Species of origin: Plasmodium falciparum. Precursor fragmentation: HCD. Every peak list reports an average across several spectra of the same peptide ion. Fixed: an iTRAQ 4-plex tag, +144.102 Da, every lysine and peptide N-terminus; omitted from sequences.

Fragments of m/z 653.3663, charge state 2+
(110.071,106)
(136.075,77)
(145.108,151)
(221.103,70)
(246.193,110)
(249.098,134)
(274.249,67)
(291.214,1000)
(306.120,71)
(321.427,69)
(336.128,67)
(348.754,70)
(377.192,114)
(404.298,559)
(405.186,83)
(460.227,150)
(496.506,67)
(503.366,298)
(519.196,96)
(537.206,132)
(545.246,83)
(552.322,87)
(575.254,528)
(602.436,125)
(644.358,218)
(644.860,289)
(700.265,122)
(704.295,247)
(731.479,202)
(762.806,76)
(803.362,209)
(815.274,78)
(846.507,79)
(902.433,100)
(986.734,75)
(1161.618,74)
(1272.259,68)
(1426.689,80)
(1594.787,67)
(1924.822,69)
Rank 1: SNNDEVVIK (confident, 99%)
Monoisotopic mass: 1304.7180 Da
Interpreted peaks: 291.214 -> y1+; 404.298 -> y2+; 575.254 -> b4+; 503.366 -> y3+; 644.860 -> parent-NH3++; 704.295 -> b5+; 644.358 -> parent-H2O++; 803.362 -> b6+; 731.479 -> y5+; 145.108 -> whole tag; 460.227 -> b3+; 602.436 -> y4+; 902.433 -> b7+; 846.507 -> y6+